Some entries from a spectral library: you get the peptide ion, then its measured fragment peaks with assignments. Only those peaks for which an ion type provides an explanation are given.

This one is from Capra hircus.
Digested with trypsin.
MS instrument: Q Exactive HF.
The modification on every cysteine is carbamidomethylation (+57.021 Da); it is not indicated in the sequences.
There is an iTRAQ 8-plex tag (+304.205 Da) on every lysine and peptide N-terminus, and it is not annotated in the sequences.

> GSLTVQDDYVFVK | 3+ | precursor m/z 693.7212
101.072(16) <immonium Q>
136.076(100) <immonium Y>
305.209(22) <tag ion>
359.119(14) <int QDD>
362.235(8) <b1>
431.251(10) <b2-H2O>
449.264(16) <b2>
451.316(98) <y1>
534.353(9) <a3>
550.382(25) <y2>
562.352(28) <b3>
645.385(30) <b4-H2O>
663.395(32) <b4>
697.454(28) <y3>
744.454(13) <b5-H2O>
762.472(26) <b5>
890.518(11) <b6>
1120.569(38) <b8>
1283.641(8) <b9>
Estimated probability: 99%